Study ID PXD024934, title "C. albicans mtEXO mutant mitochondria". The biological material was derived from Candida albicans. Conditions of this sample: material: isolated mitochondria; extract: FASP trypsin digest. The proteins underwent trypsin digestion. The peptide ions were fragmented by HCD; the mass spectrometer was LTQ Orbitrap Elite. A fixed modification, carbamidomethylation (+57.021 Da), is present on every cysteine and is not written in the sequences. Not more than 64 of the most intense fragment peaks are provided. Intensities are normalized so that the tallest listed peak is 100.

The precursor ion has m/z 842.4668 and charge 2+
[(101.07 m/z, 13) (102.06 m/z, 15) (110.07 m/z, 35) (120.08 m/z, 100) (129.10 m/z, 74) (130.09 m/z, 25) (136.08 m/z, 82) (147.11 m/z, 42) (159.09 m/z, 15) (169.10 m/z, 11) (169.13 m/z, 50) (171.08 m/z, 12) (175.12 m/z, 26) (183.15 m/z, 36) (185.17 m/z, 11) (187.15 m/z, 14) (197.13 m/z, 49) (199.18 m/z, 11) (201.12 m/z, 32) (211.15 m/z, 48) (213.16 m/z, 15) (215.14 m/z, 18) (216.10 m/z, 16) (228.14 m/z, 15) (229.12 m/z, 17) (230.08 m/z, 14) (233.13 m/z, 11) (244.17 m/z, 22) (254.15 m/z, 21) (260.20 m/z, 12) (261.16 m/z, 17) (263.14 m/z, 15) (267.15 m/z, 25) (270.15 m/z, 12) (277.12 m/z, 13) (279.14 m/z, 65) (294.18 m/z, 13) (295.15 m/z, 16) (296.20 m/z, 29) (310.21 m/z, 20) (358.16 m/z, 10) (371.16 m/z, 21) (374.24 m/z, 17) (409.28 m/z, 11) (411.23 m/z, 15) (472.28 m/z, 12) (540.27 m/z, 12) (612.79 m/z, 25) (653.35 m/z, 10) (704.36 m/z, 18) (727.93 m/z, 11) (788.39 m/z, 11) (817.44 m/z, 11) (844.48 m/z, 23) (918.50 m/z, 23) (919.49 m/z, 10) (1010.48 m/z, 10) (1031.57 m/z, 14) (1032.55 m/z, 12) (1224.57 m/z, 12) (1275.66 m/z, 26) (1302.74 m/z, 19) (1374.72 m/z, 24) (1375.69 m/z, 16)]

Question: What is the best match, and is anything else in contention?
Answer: IPVVDELTINTDNLK
Assignment confidence: 0.99
Not ruled out: none in contention

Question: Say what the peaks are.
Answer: 147.11 is y1 | 260.20 is y2 | 374.24 is y3 | 704.36 is y6 | 817.44 is y7 | 918.50 is y8 | 1031.57 is y9 | 1275.66 is y11 | 1374.72 is y12 | 211.15 is b2 | 310.21 is b3 | 409.28 is b4 | 653.35 is b6 | 129.10 is y1-H2O | 130.09 is y1-NH3 | 183.15 is a2 | 296.20 is int. PVV | 358.16 is int. DEL | 411.23 is int. PVVD | 540.27 is int. PVVDE | 102.06 is E immonium